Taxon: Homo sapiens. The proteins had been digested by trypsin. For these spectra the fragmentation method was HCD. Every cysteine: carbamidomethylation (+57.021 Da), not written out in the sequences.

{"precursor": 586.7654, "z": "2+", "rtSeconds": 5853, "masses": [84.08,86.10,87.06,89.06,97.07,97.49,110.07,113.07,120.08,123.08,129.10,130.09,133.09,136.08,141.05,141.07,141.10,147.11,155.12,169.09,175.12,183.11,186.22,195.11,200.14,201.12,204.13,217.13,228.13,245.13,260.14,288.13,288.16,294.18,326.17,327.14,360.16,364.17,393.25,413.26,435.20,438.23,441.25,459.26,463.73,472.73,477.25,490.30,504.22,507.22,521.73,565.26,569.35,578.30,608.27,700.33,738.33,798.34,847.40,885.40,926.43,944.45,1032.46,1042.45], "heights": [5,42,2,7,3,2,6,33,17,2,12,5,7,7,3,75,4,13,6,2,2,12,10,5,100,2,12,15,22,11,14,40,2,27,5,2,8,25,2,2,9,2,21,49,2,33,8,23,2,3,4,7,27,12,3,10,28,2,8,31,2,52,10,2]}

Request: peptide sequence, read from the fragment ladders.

The precursor's neutral mass is 1171.516 Da, given m/z 586.7654 and charge 2+.

y ladder (C-terminus first), start = water + proton (19.018):
y1 147.11: +128.09 = K
y2 204.13: +57.02 = G
y3 364.17: +160.04 = C(+57.02)
y4 477.25: +113.08 = L/I
y5 578.30: +101.05 = T
y6 738.33: +160.03 = C(+57.02)
y7 885.40: +147.07 = F
y8 1032.46: +147.06 = F
MH+ - last y ion: 140.06 = P with the terminal +43.01

The b ladder begins at 1.007 (a proton) and is read from the N-terminus:
b1 141.07: +140.06 = P with the terminal +43.01
b2 288.13: +147.06 = F
b3 435.20: +147.07 = F

The matched sequence, [+43.0058]-PFFCTICGK, has a theoretical mass of 1171.515 Da. The steps do not tell L from I, so the letters chosen there are not shown by the ladders.

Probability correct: 99%
Peak labels:
mz,ion
84.08,imm. K-NH3
86.10,imm. L/I
113.07,a1
120.08,imm. F
129.10,y1-H2O
130.09,y1-NH3
141.07,b1
147.11,y1
204.13,y2
260.14,a2
288.13,b2
364.17,y3
435.20,b3
477.25,y4
578.30,y5
738.33,y6
885.40,y7
1032.46,y8